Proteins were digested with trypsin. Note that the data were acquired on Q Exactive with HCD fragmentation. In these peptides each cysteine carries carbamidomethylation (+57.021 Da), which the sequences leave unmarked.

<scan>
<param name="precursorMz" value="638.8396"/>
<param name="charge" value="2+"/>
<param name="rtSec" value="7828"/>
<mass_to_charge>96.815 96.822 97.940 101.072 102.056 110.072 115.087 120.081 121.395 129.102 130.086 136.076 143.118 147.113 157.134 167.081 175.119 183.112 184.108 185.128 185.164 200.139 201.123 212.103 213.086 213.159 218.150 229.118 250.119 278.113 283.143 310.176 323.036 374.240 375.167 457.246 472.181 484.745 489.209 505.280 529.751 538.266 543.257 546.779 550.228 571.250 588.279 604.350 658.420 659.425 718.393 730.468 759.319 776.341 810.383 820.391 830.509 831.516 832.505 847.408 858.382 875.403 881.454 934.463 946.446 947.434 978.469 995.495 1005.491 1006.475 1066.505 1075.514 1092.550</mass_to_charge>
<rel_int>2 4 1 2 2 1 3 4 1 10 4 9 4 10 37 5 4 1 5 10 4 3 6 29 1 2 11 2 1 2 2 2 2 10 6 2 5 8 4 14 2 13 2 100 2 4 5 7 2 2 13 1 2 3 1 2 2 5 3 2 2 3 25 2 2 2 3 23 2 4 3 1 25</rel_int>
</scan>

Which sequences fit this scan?
1. AIPNYNVMGVAK - 99%

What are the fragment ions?
y1-18 = 129.102, y1-17 = 130.086, Imm-Y = 136.076, y1 = 147.113, a2 = 157.134, int(PN-28) = 184.108, b2 = 185.128, y2-18 = 200.139, y2-17 = 201.123, int(PN) = 212.103, y2 = 218.150, int(NY-28) = 250.119, int(NY) = 278.113, y4 = 374.240, int(PNY) = 375.167, int(PNYN) = 489.209, y5 = 505.280, y10-17^2 = 538.266, y10^2 = 546.779, int(PNYNV) = 588.279, y6 = 604.350, y7 = 718.393, y8 = 881.454, y9-17 = 978.469, y9 = 995.495, y10-17 = 1075.514, y10 = 1092.550